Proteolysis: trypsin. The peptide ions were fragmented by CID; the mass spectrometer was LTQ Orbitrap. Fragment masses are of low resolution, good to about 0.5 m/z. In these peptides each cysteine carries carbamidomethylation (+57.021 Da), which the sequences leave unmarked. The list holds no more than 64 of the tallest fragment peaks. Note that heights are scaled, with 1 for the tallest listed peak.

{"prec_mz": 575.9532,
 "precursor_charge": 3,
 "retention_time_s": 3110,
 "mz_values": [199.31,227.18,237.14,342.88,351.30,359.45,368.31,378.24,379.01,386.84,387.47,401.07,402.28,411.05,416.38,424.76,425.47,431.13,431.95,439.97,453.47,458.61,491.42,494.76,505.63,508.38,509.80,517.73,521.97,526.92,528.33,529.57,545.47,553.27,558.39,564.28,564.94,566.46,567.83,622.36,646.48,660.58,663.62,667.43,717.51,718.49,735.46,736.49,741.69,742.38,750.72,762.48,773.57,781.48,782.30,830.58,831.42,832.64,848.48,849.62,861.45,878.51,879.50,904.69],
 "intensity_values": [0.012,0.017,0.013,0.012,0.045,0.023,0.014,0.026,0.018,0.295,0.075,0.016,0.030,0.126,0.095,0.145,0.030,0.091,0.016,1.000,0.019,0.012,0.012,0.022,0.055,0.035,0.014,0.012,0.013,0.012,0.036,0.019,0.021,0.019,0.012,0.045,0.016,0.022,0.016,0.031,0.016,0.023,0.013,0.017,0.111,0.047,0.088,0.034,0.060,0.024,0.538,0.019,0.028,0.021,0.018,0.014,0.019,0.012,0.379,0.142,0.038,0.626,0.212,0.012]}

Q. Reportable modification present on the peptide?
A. No, nothing to report.

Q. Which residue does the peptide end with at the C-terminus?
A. K, lysine.

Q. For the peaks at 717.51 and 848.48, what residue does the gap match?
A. The gap comes to 130.97. The residue that fits is methionine (M), residue mass 131.04.

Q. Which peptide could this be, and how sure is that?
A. LLPHANAMPNNSDFGK
Assignment confidence: 99%
Other contenders: none

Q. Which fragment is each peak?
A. 351.30 (y3+), 878.51 (y8+), 439.97 (y8++), 505.63 (y9++), 750.72 (y14++), 717.51 (b7+), 359.45 (b7++), 848.48 (b8+), 424.76 (b8++), 861.45 (y8-NH3+), 431.13 (y8-H2O++ or y8-NH3++), 718.49 (b7+ iso1), 849.62 (b8+ iso1), 879.50 (y8+ iso1)

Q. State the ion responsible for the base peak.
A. m/z 439.97 represents y8++, namely the last 8 residues (PNNSDFGK), charge 2+.